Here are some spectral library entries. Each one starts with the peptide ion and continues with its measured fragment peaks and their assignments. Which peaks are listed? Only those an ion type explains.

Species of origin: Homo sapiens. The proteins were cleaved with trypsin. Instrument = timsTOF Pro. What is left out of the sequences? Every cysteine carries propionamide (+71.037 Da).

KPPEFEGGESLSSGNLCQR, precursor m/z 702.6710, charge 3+
303.176,10% "y2";
424.707,7% "y7^2+";
452.250,4% "b4";
468.224,29% "y8^2+";
477.225,31% "y3";
486.229,6% "b9^2+";
520.741,16% "b10-H2O^2+";
529.744,28% "b10^2+";
559.281,6% "y10-H2O^2+";
572.292,4% "y4-H2O";
577.280,7% "b11-H2O^2+";
586.288,5% "b11^2+";
590.310,31% "y4";
599.317,4% "b5";
600.266,6% "internal PPEFE";
620.800,7% "b12-H2O^2+";
621.290,4% "b12-NH3^2+";
621.302,8% "b12-H2O^2+ 13C";
629.798,14% "b12^2+";
664.816,6% "b13-NH3^2+";
704.351,22% "y5";
728.359,14% "b6";
744.344,5% "y6-NH3";
745.350,8% "y14-H2O^2+";
750.330,4% "b15-NH3^2+";
757.389,5% "a7";
761.374,66% "y6";
785.375,11% "b7";
815.389,9% "b16^2+";
831.383,17% "y7-NH3";
842.400,10% "b8";
848.404,68% "y7";
902.411,4% "b17^2+";
918.409,11% "y8-NH3";
935.436,100% "y8";
971.441,14% "b9";
1040.466,22% "b10-H2O";
1058.475,63% "b10";
1118.523,7% "y10-NH3";
1171.558,13% "b11";
1172.564,14% "b11 13C"
Reliability: confident, 99%